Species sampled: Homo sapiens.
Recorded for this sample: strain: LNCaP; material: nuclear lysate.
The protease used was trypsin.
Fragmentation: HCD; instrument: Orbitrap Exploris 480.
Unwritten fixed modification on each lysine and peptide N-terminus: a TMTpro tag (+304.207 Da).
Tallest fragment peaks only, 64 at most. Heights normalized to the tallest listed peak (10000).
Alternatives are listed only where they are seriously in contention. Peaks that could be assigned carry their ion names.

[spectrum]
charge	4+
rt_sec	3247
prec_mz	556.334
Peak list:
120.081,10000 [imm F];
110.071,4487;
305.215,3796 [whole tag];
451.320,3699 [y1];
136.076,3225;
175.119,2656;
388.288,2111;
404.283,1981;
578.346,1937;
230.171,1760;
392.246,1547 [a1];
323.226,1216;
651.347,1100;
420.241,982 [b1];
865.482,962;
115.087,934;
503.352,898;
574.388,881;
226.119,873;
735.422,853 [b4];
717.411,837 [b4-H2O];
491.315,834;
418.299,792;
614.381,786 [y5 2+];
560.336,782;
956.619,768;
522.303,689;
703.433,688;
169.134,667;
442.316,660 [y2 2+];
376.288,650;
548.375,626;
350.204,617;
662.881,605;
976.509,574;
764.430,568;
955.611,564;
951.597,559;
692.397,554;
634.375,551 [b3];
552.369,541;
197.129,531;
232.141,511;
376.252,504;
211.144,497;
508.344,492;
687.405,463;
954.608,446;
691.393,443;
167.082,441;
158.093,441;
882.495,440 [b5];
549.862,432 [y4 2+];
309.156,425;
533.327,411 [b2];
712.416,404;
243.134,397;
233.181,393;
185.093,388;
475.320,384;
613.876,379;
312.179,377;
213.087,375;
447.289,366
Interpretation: DLTTFLESQKK - secure, 99%
PTMs: only the fixed ones | Monoisotopic mass: 2221.3140 Da | Explained intensity: 36% | Bonds covered: 9 of 10 | Order taken from the database: S8-Q9